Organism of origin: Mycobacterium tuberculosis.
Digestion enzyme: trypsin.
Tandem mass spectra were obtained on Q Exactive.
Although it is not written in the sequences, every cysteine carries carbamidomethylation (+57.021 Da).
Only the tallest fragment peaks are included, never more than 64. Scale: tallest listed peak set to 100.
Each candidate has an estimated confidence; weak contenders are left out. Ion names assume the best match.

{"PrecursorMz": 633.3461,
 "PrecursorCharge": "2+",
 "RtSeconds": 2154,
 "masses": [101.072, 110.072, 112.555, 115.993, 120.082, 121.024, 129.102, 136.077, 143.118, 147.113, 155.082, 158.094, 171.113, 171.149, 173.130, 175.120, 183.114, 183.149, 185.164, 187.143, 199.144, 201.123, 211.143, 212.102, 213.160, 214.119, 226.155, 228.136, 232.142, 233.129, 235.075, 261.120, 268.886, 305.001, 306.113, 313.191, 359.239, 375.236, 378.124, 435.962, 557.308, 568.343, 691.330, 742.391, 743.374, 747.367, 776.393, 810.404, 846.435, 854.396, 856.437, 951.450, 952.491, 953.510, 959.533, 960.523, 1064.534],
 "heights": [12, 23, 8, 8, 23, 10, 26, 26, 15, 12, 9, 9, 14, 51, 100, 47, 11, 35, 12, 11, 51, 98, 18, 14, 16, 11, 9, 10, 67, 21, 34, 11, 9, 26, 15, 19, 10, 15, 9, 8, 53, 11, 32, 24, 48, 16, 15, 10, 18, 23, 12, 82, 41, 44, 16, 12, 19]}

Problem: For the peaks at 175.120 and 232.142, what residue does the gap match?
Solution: The two peaks differ by 57.022; this matches glycine (G), residue mass 57.021.

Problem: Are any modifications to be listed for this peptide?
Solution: Yes - deamidation on Q7.

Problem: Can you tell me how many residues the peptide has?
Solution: The peptide has 12 residues.

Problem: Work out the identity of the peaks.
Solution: {"y1-NH3": 158.094, "a2": 171.149, "y1": 175.120, "b2": 199.144, "y2": 232.142, "b3": 313.191, "y5": 557.308, "y7": 743.374, "y9": 953.510}

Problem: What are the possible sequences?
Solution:
- VVNPLGQ(+0.98)PIDGR	good, 95%

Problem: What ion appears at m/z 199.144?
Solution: The ion observed at m/z 199.144 is b2. It represents the first 2 residues (VV), charge 1+.

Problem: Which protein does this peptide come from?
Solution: ATP synthase subunit alpha (atpA, P9WPU7), residues 110 to 121.

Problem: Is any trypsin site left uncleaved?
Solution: No.